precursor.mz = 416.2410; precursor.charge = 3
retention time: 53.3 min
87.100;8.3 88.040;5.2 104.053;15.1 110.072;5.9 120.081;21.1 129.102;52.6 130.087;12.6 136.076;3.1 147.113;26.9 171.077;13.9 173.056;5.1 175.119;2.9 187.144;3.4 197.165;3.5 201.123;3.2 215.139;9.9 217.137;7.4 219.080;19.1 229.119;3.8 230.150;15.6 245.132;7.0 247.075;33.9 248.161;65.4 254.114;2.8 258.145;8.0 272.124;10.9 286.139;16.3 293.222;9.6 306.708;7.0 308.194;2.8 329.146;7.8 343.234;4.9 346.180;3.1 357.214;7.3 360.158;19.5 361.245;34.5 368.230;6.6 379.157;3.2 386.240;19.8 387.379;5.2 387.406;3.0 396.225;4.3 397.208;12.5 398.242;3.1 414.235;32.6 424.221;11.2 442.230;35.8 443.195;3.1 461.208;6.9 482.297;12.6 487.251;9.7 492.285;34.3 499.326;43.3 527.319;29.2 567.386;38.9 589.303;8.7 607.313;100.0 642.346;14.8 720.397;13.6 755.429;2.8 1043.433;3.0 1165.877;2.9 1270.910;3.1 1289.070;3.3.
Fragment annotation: {"147.113": "y1 +K", "248.161": "y2 +T", "361.245": "y3 +L", "492.285": "y4 +M", "607.313": "y5 +D", "720.397": "y6 +I", "357.214": "b3 +IKN[+0.9840]", "414.235": "b4 +G", "527.319": "b5 +L", "755.429": "b7 +ID", "129.102": "y1-H2O", "130.087": "y1-NH3", "230.150": "y2-H2O", "343.234": "y3-H2O", "589.303": "y5-H2O", "396.225": "b4-H2O", "397.208": "b4-NH3", "386.240": "a4", "499.326": "a5", "173.056": "internal N[+0.9840]G", "187.144": "internal LT-CO", "201.123": "internal ID-CO", "215.139": "internal LT", "217.137": "internal ML-CO", "219.080": "internal DM-CO", "229.119": "internal ID", "245.132": "internal ML", "247.075": "internal DM", "286.139": "internal N[+0.9840]GL", "346.180": "internal MLT", "360.158": "internal IDM", "461.208": "internal DMLT", "88.040": "immonium D", "104.053": "immonium M"}
Candidate sequences: {"IKN[+0.9840]GLIDMLTK": "fairly confident, 95%"}
Modifications: deamidation on N3; Formula: C55H99N13O17S; Calculated monoisotopic mass: 1245.7003 Da; Bonds covered: 8 of 10; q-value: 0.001; Order taken from the database: I1-N3

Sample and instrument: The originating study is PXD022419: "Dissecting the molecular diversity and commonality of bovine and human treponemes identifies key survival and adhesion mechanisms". Experimental condition: organism: Treponema phagedenis; material: cell pellet. The sample was digested using trypsin. MS instrument: Q Exactive.